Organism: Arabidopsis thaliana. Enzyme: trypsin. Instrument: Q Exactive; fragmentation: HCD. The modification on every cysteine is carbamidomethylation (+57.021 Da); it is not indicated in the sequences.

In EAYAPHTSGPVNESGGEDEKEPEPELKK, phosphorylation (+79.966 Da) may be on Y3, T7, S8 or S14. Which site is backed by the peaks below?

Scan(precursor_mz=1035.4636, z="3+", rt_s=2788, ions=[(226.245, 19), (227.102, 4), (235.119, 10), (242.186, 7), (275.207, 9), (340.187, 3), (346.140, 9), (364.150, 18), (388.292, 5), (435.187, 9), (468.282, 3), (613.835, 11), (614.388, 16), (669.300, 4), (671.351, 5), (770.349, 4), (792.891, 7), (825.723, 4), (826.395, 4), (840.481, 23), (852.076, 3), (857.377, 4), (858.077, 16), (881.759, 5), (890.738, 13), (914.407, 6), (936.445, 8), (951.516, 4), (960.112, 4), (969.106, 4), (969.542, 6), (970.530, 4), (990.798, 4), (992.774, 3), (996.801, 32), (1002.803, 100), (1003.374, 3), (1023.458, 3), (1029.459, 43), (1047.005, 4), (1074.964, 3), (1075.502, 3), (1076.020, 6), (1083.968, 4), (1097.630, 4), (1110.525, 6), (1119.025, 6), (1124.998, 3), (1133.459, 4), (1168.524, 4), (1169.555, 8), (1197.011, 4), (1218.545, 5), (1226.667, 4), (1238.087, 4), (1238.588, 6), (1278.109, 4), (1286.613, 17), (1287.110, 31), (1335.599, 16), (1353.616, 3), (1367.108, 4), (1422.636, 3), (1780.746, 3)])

Site = S14; peptide = EAYAPHTSGPVNES(+79.97)GGEDEKEPEPELKK. Supporting ion data: b8 at 857.377, b9 at 914.407 and b11 at 1110.525. Fit: S14, not S8. On the basis of b7 at 770.349, b9 at 914.407 and b11 at 1110.525, the site that fits is S14, not T7. Modification at S14 explains b3 at 364.150, b4 at 435.187 and y24++ at 1335.599; modification at Y3 does not.

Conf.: near certain
Assigned peaks:
227.102  internal-EP
235.119  internal-PH
242.186  internal-LK
275.207  y2
340.187  internal-PEL
346.140  b3-H2O
364.150  b3
388.292  y3
435.187  b4
468.282  internal-PELK
613.835  y10++
614.388  y5
669.300  b6
671.351  y11++
770.349  b7
792.891  y14++
840.481  y7
857.377  b8
914.407  b9
951.516  y8-H2O
1002.803  prec-H3PO4+++
1029.459  prec-H2O+++
1047.005  y19-H3PO4++
1083.968  b21-H3PO4++
1097.630  y9
1110.525  b11
1119.025  y21-H3PO4++
1169.555  y22-H3PO4++
1197.011  b23-H3PO4++
1218.545  y22++
1226.667  y10
1238.087  y23-H3PO4++
1238.588  y23-H3PO4++ isotope
1286.613  y24-H3PO4++
1287.110  y24-H3PO4++ isotope
1335.599  y24++
1353.616  b13
1422.636  b14-H3PO4
1780.746  b18-H3PO4